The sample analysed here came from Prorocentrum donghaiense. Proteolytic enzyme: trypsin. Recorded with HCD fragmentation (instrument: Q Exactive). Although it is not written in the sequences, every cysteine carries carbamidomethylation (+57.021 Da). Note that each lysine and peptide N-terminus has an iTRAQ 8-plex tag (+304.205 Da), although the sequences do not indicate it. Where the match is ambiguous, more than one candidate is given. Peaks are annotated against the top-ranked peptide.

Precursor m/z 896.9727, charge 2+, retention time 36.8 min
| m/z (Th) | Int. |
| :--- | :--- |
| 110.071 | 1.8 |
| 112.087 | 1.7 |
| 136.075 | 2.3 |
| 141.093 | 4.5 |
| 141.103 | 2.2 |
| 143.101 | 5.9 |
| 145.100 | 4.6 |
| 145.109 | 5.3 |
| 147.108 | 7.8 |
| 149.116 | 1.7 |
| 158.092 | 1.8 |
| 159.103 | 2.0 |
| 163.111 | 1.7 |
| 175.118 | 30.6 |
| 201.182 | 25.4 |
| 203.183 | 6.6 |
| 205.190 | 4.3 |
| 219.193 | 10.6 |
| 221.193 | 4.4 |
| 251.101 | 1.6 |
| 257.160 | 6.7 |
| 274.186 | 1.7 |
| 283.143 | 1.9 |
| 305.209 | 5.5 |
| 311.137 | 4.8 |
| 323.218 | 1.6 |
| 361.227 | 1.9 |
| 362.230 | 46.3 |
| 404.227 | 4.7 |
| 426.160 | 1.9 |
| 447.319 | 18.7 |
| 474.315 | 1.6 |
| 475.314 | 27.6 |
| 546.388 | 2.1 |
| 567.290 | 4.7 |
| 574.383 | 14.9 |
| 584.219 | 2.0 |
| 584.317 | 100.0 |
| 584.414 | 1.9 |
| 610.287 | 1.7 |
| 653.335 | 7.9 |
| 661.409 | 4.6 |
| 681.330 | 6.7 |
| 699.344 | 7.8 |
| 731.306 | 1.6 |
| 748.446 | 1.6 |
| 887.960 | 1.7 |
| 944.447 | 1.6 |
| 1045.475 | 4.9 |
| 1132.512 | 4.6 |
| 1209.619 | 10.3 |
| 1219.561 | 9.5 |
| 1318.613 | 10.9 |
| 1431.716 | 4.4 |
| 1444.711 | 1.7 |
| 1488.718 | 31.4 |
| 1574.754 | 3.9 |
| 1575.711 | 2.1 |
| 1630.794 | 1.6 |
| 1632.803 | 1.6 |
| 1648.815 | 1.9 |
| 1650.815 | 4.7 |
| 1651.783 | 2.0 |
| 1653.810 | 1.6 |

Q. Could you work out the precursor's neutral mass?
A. From (m/z − 1.00728) × 2 we get 1791.931 Da.

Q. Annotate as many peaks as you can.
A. {"175.118": "y1 +R", "274.186": "y2 +V", "584.317": "y4 +YF", "699.344": "y5 +N[Deamidated]", "944.447": "y8 +TGS", "1045.475": "y9 +T", "1132.512": "y10 +S", "1219.561": "y11 +S", "610.287": "y11++", "1318.613": "y12 +V", "1431.716": "y13 +I", "362.230": "b1 +G", "475.314": "b2 +I", "574.383": "b3 +V", "661.409": "b4 +S", "748.446": "b5 +S", "1209.619": "b10", "158.092": "y1-NH3", "257.160": "y2-NH3", "404.227": "y3-NH3", "567.290": "y4-NH3", "447.319": "a2", "546.388": "a3", "887.960": "precursor-H2O++", "283.143": "int. YF-CO", "311.137": "int. YF", "112.087": "imm. R-NH3", "136.075": "imm. Y", "305.209": "intact tag"}

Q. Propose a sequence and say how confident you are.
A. GIVSSTTGSN[Deamidated]YFVR [near certain, 99%]

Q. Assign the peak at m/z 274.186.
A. What appears at m/z 274.186 is y2, namely the last 2 residues (VR), charge 1+.

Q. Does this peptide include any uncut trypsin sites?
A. No missed cleavages.